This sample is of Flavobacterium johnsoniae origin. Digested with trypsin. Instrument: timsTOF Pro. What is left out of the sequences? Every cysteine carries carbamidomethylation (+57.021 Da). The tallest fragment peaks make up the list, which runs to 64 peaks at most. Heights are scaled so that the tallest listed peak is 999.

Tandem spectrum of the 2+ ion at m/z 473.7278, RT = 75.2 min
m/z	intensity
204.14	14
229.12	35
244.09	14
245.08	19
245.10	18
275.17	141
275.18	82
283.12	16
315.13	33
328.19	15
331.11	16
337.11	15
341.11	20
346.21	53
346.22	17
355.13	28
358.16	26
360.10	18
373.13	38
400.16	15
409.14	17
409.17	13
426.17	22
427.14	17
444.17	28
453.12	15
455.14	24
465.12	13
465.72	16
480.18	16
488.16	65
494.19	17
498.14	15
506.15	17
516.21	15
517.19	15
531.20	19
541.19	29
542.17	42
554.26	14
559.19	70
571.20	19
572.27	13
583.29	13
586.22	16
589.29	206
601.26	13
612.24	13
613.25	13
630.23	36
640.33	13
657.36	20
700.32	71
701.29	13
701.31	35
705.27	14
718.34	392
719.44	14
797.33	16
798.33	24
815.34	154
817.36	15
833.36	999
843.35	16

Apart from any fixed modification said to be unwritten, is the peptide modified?
No reportable modification.

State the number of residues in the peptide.
9 residues.

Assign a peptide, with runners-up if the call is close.
1. IDENEAAGK (99%)

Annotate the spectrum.
204.14 is y2, 275.17 is y3, 346.21 is y4, 589.29 is y6, 718.34 is y7, 833.36 is y8, 229.12 is b2, 358.16 is b3, 601.26 is b5, 572.27 is y6-NH3, 700.32 is y7-H2O, 701.31 is y7-NH3, 815.34 is y8-H2O, 245.08 is int. DE, 315.13 is int. NEA, 355.13 is int. ENE-H2O, 373.13 is int. ENE, 444.17 is int. ENEA, 488.16 is int. DENE